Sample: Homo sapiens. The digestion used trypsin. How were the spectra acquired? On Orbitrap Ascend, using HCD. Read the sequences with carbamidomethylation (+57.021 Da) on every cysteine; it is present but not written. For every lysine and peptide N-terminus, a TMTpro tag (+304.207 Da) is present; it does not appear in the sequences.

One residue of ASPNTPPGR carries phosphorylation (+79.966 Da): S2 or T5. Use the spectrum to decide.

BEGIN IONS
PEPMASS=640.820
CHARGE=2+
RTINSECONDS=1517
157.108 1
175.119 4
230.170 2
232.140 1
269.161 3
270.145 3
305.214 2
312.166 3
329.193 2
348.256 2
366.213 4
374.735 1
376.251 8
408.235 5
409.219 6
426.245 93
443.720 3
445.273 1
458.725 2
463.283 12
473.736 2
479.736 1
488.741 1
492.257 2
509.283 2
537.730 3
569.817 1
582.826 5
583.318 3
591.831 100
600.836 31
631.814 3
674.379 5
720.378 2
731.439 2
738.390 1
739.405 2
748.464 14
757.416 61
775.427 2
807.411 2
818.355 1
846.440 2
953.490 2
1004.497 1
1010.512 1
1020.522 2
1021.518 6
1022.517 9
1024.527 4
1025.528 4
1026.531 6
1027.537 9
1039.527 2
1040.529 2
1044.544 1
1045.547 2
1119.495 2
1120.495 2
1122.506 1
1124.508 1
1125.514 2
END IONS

Localized to T5: ASPNT(+79.97)PPGR. Evidence: b2+ at 463.283, b4+ at 674.379 and y7+ at 818.355. Fits T5. Does not fit S2.

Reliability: near certain, 99%
Annotated peaks: 591.83: prec-H3PO4++ | 426.25: y4+ | 757.42: b5-H3PO4+ | 463.28: b2+ | 376.25: b1+ | 409.22: y4-NH3+ | 674.38: b4+ | 408.24: y4-H2O+ | 175.12: y1+ | 631.81: prec-H2O++ | 312.17: y3-NH3+ | 329.19: y3+ | 509.28: y5-H3PO4+ | 720.38: y7-H3PO4+ | 807.41: y8-H3PO4+ | 305.21: cleaved tag | 348.26: a1+ | 445.27: b2-H2O+ | 818.36: y7+ | 232.14: y2+ | 157.11: y1-H2O+